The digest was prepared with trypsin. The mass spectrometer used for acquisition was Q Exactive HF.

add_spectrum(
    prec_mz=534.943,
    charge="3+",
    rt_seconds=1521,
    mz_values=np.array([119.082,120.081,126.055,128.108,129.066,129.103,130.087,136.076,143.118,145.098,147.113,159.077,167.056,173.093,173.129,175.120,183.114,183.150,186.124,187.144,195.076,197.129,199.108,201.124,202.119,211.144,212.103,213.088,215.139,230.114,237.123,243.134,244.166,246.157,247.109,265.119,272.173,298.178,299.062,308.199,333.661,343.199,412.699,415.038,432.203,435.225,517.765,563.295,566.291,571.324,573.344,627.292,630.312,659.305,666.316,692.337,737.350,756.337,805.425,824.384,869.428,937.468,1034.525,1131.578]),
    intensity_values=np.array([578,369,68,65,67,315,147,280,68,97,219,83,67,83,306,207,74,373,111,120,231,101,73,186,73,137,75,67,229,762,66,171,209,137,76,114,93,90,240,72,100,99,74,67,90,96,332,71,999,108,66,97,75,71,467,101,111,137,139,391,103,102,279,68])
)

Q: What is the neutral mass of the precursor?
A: (m/z − 1.00728) × 3 = 1601.807 Da.

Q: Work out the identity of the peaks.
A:
175.120: y1
272.173: y2
432.203: y3
666.316: y5
333.661: y5^2
737.350: y6
824.384: y7
412.699: y7^2
937.468: y8
1034.525: y9
517.765: y9^2
1131.578: y10
566.291: y10^2
230.114: b2
343.199: b3
212.103: b2-H2O
213.088: b2-NH3
202.119: a2
298.178: PIS internal
308.199: PPI internal

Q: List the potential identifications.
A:
1. TQLEPPISAPHC[Carbamidomethyl]PR (confidence 99%)

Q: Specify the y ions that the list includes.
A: y1, y2, y3, y5, y6, y7, y8, y9 and y10.

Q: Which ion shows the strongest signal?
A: That peak, m/z 566.291, is y10^2: the last 10 residues (PPISAPHCPR), charge 2+.

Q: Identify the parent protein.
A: Obstructor C (A0A0F6PN05, Locusta migratoria), residues 82 to 95.

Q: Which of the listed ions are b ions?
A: b2 and b3.